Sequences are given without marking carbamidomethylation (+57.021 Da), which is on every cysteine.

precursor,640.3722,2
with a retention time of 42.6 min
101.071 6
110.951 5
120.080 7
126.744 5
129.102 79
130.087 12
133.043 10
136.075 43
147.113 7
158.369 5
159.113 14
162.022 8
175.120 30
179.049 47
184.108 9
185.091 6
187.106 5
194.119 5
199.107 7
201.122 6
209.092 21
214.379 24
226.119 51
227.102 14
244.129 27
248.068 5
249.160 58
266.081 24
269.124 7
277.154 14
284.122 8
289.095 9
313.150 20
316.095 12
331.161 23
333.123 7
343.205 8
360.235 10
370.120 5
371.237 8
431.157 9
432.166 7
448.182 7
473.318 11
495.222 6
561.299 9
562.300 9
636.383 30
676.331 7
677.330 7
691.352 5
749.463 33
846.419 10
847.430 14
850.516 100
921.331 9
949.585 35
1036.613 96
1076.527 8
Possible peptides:
1. DKSVTIYLGKR - confident, 99%
Modifications: none
Matched intensity: 58%
Bond coverage: 8 of 10
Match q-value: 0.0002
Precursor neutral mass: 1278.730 Da
Residues the ladder does not order: D1-K2, G9-K10
Fragment matches:
175.12 → y(1)+
360.24 → y(3)+
473.32 → y(4)+
636.38 → y(5)+
749.46 → y(6)+
850.52 → y(7)+
949.59 → y(8)+
1036.61 → y(9)+
244.13 → b(2)+
331.16 → b(3)+
343.21 → y(3)-NH3+
226.12 → b(2)-H2O+
227.10 → b(2)-NH3+
313.15 → b(3)-H2O+
159.11 → internal-SV-CO
187.11 → internal-SV
201.12 → internal-VT
249.16 → internal-IY-CO
277.15 → internal-IY
136.08 → immonium Y

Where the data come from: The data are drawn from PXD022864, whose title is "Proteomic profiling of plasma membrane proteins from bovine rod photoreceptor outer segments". The study covers Bos taurus and Mus musculus. The sample: material: retina serial section; section number: 1. Digestion protease: trypsin. Instrument: Q Exactive HF; fragmentation: HCD.